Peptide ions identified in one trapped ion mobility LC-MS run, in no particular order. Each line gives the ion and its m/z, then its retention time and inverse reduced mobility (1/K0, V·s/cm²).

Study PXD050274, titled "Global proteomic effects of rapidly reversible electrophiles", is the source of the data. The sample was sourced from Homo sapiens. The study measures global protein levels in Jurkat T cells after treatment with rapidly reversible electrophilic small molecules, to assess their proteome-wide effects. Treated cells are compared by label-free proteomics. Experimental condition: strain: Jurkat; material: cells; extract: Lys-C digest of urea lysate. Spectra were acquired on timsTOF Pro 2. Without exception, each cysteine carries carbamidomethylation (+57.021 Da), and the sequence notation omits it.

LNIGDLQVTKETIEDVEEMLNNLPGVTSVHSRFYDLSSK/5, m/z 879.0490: 56.5 min, 1/K0 1.033
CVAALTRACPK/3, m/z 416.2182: 19.7 min, 1/K0 0.785
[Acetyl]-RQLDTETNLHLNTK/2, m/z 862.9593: 37.5 min, 1/K0 1.117
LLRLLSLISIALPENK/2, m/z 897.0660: 50.5 min, 1/K0 1.139
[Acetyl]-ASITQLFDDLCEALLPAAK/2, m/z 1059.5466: 56.8 min, 1/K0 1.246
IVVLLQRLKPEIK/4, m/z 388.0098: 33.0 min, 1/K0 0.725
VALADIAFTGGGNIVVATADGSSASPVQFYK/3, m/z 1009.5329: 56.4 min, 1/K0 1.103
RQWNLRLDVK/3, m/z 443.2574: 27.2 min, 1/K0 0.713
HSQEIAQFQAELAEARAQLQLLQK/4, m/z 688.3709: 43.8 min, 1/K0 0.897
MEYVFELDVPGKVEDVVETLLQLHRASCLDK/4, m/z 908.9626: 55.8 min, 1/K0 1.008
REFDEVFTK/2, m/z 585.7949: 26.6 min, 1/K0 0.877
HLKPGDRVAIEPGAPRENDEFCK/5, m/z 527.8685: 22.4 min, 1/K0 0.861
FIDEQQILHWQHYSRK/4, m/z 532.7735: 31.0 min, 1/K0 0.771
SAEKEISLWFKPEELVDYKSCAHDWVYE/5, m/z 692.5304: 42.2 min, 1/K0 0.912
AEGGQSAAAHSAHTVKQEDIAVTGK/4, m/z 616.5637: 18.1 min, 1/K0 0.858
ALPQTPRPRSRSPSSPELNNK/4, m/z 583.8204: 18.9 min, 1/K0 0.869
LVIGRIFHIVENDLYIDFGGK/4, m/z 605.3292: 50.2 min, 1/K0 0.821
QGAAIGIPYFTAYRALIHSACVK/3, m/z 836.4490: 41.9 min, 1/K0 1.062
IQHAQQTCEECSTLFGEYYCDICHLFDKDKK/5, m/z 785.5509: 42.9 min, 1/K0 0.937
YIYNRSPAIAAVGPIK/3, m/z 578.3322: 30.6 min, 1/K0 0.852
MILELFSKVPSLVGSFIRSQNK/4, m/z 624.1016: 52.2 min, 1/K0 0.823
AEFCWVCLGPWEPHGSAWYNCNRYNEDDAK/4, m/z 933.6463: 41.9 min, 1/K0 0.995
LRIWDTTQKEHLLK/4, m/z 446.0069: 27.6 min, 1/K0 0.744
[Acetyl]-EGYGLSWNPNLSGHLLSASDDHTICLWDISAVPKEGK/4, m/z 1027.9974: 45.8 min, 1/K0 1.163
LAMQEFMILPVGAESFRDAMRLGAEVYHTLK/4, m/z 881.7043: 54.3 min, 1/K0 0.999
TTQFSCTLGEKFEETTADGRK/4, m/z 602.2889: 29.0 min, 1/K0 0.859
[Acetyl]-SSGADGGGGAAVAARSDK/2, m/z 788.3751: 17.1 min, 1/K0 1.072
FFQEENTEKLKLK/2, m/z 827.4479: 25.6 min, 1/K0 1.078
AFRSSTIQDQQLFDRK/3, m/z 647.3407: 26.0 min, 1/K0 0.886
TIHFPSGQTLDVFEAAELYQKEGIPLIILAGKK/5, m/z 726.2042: 49.0 min, 1/K0 0.980
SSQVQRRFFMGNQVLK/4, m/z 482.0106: 27.6 min, 1/K0 0.759
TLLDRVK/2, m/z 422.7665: 22.5 min, 1/K0 0.781
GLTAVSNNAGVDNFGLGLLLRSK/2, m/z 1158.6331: 43.6 min, 1/K0 1.269
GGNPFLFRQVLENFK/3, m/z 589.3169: 42.7 min, 1/K0 0.788
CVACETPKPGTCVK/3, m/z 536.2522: 18.2 min, 1/K0 0.802
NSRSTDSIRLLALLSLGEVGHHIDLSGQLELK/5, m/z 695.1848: 46.0 min, 1/K0 0.940
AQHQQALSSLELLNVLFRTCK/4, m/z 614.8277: 45.4 min, 1/K0 0.822
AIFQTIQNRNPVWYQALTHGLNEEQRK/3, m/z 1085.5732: 38.1 min, 1/K0 1.189
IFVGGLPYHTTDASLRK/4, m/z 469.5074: 29.5 min, 1/K0 0.758
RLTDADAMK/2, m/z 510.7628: 17.0 min, 1/K0 0.832
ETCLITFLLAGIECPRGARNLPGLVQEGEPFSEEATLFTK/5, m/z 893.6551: 54.1 min, 1/K0 1.042
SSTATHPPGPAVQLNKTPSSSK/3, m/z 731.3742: 20.1 min, 1/K0 0.981
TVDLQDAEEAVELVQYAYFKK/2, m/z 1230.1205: 49.8 min, 1/K0 1.267
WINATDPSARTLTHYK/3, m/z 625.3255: 26.5 min, 1/K0 0.881
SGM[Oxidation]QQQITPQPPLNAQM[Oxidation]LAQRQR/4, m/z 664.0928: 27.7 min, 1/K0 0.912
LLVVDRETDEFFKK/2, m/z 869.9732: 32.0 min, 1/K0 1.101
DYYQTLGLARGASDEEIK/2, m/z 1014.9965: 32.6 min, 1/K0 1.180
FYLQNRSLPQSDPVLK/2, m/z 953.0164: 31.3 min, 1/K0 1.142
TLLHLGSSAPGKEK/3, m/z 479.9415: 21.8 min, 1/K0 0.807
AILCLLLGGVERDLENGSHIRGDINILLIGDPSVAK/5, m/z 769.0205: 53.2 min, 1/K0 0.938
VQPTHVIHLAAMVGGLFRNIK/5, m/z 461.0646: 41.5 min, 1/K0 0.793
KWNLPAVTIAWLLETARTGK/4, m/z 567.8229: 50.3 min, 1/K0 0.797
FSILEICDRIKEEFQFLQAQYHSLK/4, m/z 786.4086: 52.8 min, 1/K0 0.967